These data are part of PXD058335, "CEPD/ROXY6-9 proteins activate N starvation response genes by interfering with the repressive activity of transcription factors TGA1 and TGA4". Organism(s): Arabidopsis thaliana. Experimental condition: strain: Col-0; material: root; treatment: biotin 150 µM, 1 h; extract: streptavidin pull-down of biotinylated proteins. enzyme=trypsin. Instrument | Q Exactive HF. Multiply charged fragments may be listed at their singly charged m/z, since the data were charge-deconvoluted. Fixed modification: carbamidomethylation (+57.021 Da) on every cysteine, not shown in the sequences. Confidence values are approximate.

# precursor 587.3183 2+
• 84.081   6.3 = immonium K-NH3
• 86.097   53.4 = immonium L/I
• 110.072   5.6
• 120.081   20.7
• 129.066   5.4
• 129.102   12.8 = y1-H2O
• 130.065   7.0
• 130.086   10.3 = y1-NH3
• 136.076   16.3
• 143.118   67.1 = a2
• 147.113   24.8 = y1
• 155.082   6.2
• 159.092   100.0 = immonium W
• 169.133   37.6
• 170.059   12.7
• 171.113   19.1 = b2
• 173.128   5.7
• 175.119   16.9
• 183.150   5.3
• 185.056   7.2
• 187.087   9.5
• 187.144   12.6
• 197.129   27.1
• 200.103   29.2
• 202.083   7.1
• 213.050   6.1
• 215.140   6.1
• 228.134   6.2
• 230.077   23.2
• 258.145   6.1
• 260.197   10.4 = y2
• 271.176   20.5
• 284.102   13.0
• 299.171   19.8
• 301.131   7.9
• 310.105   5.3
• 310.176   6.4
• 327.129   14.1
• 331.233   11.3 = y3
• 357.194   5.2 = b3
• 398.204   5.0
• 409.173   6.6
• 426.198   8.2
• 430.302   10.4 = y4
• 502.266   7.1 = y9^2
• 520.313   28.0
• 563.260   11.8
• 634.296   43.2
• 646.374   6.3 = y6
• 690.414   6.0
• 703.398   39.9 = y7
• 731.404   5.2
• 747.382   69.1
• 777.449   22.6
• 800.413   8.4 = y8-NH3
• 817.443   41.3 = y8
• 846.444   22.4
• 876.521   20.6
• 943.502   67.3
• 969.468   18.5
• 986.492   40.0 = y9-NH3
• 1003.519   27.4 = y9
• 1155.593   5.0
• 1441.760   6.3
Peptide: GIWNGTDVAIK (0.99)
PTMs: none
Bond coverage: 8 of 10
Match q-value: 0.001